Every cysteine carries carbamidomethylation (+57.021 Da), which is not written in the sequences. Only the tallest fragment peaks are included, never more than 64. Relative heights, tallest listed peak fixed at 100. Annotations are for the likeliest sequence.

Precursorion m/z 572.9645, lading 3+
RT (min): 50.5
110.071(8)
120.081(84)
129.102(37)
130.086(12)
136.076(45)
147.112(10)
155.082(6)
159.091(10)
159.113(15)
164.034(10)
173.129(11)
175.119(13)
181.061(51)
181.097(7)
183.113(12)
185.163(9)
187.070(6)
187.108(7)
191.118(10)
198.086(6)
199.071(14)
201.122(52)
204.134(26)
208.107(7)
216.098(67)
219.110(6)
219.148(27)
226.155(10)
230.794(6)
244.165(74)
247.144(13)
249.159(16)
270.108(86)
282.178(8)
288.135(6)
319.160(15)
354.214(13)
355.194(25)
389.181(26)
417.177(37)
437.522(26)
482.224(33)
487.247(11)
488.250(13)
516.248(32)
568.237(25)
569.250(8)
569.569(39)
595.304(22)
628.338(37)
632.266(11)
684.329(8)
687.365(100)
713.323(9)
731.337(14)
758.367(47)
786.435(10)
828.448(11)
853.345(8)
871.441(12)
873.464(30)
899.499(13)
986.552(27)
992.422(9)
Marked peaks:
147.112 → y1 +K
244.165 → y2 +P
487.247 → y4 +DQ
687.365 → y6 +LS
786.435 → y7 +V
873.464 → y8 +S
986.552 → y9 +L
216.098 → b2 +SQ
632.266 → b6
731.337 → b7 +V
129.102 → y1-H2O
130.086 → y1-NH3
226.155 → y2-H2O
354.214 → y3-H2O
355.194 → y3-NH3
198.086 → b2-H2O
199.071 → b2-NH3
713.323 → b7-H2O
270.108 → int(PGD)
417.177 → int(PGDF)
516.248 → int(PGDFV)
120.081 → immonium F
Top hit: SQPGDFVLSVLSDQPK, 99%
Calculated mass: 1715.8730 Da
Matched intensity: 49%
Bond coverage: 9 of 15
Protein's organism: Homo sapiens
Stretches of unproven order: S1-Q2, P3-F6, L11-S12, D13-Q14

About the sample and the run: The sample derives from Homo sapiens. Which fragmentation method? HCD.